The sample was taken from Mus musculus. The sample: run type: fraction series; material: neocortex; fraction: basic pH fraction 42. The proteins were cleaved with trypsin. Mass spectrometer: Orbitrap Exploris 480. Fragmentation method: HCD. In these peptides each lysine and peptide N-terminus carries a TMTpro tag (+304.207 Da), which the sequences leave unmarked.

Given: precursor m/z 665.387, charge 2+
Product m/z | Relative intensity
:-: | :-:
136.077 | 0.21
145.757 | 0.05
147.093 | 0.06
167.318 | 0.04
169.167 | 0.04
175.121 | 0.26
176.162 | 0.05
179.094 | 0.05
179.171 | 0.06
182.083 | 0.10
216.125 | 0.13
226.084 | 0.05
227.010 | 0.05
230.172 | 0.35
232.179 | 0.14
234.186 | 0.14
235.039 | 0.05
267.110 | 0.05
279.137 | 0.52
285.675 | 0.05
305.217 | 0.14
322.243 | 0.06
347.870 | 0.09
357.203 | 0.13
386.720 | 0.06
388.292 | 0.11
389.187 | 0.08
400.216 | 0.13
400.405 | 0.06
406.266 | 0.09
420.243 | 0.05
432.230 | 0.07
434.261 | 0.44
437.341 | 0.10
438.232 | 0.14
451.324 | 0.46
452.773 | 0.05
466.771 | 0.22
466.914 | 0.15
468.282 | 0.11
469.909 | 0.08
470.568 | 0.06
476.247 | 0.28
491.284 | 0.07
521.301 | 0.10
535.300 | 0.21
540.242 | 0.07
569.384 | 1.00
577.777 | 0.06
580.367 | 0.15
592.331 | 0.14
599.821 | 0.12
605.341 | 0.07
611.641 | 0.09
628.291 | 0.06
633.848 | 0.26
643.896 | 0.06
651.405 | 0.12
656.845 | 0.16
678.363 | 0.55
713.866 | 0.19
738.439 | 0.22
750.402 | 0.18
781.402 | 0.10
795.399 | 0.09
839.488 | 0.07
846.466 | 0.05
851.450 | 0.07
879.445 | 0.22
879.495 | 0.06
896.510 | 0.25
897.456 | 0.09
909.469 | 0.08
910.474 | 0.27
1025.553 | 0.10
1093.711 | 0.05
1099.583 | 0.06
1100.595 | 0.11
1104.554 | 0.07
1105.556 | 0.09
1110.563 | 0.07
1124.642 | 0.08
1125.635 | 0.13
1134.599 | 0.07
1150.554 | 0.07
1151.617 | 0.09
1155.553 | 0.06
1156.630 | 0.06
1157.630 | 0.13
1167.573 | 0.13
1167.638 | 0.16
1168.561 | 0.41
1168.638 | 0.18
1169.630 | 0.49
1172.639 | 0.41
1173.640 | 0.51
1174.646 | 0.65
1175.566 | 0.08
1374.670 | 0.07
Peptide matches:
  EGTSAEK	confident, 99%
PTMs: only the fixed ones; Elemental formula: C44[13C]14H98N10[15N]4O20; Calculated monoisotopic mass: 1328.7433 Da; Explained intensity: 18%; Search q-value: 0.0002; From protein: A-kinase anchor protein 6 (Akap6, Q2VEB4); Protein's organism: Mus musculus; Order not shown by the fragments: none
Marked peaks: y1 at 451.324; y2 at 580.367; y3 at 651.405; y4 at 738.439; y5 at 839.488; y5^2 at 420.243; y6 at 896.510; b1 at 434.261; b2 at 491.284; b3 at 592.331; b5 at 750.402; b6 at 879.445; a1 at 406.266; a6 at 851.450; whole tag at 305.217